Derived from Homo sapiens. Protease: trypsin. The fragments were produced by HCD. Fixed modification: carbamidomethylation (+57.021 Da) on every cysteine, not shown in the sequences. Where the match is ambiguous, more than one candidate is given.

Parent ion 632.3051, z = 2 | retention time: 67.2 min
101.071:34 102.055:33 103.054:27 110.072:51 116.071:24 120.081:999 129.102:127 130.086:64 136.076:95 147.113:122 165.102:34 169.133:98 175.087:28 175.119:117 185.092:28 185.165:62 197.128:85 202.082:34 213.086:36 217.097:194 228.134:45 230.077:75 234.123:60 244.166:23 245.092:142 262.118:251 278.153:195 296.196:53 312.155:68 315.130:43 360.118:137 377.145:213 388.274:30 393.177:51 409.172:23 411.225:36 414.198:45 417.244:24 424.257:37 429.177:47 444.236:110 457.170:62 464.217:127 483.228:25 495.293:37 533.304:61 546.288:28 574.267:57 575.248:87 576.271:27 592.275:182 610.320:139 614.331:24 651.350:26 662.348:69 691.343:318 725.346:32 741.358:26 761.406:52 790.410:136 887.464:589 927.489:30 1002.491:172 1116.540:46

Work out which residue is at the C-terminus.
K = lysine.

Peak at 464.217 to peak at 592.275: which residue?
Subtraction gives 128.058, which matches the residue mass of glutamine (Q) (128.059).

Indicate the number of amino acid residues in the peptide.
11 residues in total.

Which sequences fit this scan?
FNDPVVQADMK 0.99

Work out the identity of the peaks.
imm Q	101.071
imm F	120.081
y1-H2O	129.102
y1-NH3	130.086
y1	147.113
int(PV-CO)	169.133
int(DP-CO)	185.092
int(PV)	197.128
int(ND-CO)	202.082
int(DP)	213.086
int(VQ)	228.134
int(ND)	230.077
a2	234.123
b2-NH3	245.092
b2	262.118
y2	278.153
int(PVV)	296.196
int(DPV)	312.155
int(QAD)	315.130
b3-NH3	360.118
b3	377.145
y3	393.177
int(DPVV)	411.225
int(VQAD)	414.198
int(PVVQ)	424.257
y8²⁺	444.236
b4-NH3	457.170
y4	464.217
int(PVVQA)	495.293
y5-H2O	574.267
y5-NH3	575.248
y5	592.275
int(PVVQAD)	610.320
y6	691.343
y7	790.410
y8	887.464
y9	1002.491
y10	1116.540

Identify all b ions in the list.
b2 and b3.

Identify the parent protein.
Heat shock 70 kDa protein 1-like (HSPA1L, P34931), residues 80 to 90.